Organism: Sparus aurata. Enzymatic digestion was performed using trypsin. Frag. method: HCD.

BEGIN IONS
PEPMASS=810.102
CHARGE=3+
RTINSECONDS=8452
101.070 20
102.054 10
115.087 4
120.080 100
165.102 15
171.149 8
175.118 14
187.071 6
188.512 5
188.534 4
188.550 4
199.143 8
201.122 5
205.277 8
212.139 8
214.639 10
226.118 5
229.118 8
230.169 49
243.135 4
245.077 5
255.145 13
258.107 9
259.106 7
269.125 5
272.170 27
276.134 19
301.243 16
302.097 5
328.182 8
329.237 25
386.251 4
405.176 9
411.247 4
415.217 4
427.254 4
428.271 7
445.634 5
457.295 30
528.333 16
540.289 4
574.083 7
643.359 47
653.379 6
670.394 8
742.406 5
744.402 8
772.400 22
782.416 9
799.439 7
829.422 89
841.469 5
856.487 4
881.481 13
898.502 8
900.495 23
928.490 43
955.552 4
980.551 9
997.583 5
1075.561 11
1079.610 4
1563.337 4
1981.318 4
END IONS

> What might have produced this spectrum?
(tmt)-VQADEGVFQEVVVEIERPR - confident

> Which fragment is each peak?
| m/z | ion |
|---|---|
| 175.118 | y1 |
| 272.170 | y2 |
| 428.271 | y3 |
| 214.639 | y3(2+) |
| 670.394 | y5 |
| 799.439 | y6 |
| 898.502 | y7 |
| 997.583 | y8 |
| 329.237 | b1 |
| 457.295 | b2 |
| 528.333 | b3 |
| 643.359 | b4 |
| 772.400 | b5 |
| 829.422 | b6 |
| 928.490 | b7 |
| 1075.561 | b8 |
| 255.145 | y2-NH3 |
| 411.247 | y3-NH3 |
| 540.289 | y4-NH3 |
| 782.416 | y6-NH3 |
| 881.481 | y7-NH3 |
| 980.551 | y8-NH3 |
| 1079.610 | y9-NH3 |
| 301.243 | a1 |
| 744.402 | a5 |
| 900.495 | a7 |
| 171.149 | internal VV-CO |
| 187.071 | internal AD |
| 199.143 | internal VV |
| 201.122 | internal EV-CO |
| 229.118 | internal EV |
| 243.135 | internal EI |
| 245.077 | internal DE |
| 258.107 | internal QE |
| 276.134 | internal FQ |
| 302.097 | internal DEG |
| 328.182 | internal EVV |
| 405.176 | internal FQE |
| 427.254 | internal EVVV |
| 101.070 | immonium Q |
| 102.054 | immonium E |
| 120.080 | immonium F |
| 230.169 | intact tag |

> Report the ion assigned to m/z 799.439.
Assignment for m/z 799.439: y6, i.e. the last 6 residues (EIERPR), charge 1+.

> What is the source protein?
IQ motif and ubiquitin domain containing (IQUB, A0A671UIS3), residues 242 to 260.

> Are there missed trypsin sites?
No, none.